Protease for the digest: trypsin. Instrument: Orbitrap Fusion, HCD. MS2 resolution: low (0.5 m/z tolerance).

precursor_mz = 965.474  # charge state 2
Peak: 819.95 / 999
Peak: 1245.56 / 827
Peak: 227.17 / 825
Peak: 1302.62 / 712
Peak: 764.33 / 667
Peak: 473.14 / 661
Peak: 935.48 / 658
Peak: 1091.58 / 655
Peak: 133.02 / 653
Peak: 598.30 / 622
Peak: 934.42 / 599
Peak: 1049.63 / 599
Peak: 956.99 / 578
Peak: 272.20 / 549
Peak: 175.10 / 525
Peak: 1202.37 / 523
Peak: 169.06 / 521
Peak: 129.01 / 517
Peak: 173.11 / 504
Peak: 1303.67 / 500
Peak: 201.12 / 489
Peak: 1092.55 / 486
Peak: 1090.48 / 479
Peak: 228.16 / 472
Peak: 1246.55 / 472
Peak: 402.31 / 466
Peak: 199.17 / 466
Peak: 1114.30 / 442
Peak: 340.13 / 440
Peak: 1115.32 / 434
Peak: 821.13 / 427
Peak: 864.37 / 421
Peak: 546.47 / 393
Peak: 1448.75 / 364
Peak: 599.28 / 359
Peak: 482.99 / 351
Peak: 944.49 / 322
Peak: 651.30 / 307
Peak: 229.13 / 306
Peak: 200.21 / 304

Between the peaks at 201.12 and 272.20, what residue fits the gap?
A difference of 71.08 is observed; it matches alanine (A), residue mass 71.04.

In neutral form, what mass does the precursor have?
Taking the proton mass 1.00728 off the m/z and then multiplying by 2 gives 1928.933 Da.

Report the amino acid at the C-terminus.
R = arginine.

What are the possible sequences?
AEAANGNGPVDAVYQAINR
ID confidence: almost certain
Next best: none

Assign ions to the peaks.
y(11) 1245.56
y(12) 1302.62
y(6) 764.33
y(4) 473.14
y(8) 934.42
y(9) 1049.63
b(3) 272.20
y(1) 175.10
a(2) 173.11
y(12) M+1 1303.67
b(2) 201.12
y(11) M+1 1246.55
y(3) 402.31

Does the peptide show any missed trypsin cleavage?
There are none.

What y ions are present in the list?
y1, y3, y4, y6, y8, y9, y11 and y12.